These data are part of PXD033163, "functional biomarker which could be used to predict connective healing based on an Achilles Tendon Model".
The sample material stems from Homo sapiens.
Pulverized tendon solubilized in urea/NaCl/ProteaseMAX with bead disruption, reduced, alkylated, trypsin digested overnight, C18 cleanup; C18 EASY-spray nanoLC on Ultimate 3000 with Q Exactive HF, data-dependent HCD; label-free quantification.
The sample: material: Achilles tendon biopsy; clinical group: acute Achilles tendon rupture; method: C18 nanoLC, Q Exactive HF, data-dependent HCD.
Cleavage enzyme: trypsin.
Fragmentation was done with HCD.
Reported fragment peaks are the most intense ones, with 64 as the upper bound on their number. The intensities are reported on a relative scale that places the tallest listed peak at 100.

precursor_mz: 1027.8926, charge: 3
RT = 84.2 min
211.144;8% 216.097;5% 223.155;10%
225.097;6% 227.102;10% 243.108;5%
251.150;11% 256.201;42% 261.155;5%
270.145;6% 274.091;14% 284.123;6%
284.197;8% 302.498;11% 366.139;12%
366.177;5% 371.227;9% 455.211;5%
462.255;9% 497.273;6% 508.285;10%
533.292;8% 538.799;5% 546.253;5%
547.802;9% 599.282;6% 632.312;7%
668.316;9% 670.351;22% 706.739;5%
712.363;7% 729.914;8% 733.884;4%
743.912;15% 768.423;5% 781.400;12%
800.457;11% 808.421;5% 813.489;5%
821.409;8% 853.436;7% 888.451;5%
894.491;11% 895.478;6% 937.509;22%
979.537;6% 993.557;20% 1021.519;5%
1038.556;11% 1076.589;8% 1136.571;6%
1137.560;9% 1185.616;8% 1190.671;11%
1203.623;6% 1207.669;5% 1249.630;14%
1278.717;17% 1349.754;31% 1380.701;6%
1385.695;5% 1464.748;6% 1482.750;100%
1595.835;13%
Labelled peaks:
462.255 y4
533.292 y5 +A
670.351 y6 +H
937.509 y9 +PAV
1038.556 y10 +T
1185.616 y11 +F
1385.695 y13 +AE
1482.750 y14 +P
1595.835 y15 +L
284.197 b2 +(cam)-LL
371.227 b3 +S
508.285 b4 +H
668.316 b5 +C(cam)
781.400 b6 +L
894.491 b7 +L
993.557 b8 +V
497.273 b8^2+
547.802 b9^2+ +T
1207.669 b10 +L
1278.717 b11 +A
1349.754 b12 +A
743.912 b13^2+ +H
800.457 b14^2+ +L
1021.519 y10-NH3
1464.748 y14-H2O
1076.589 b9-H2O
538.799 b9-H2O^2+
256.201 a2
211.144 LP internal
223.155 HL-CO internal
225.097 SH internal
251.150 HL internal
270.145 TPA internal
546.253 PAEFT internal
First choice: (cam)-LLSHC(cam)LLVTLAAHLPAEFTPAVHASLDK
Confidence in the match: fair, 65%
Close rivals: -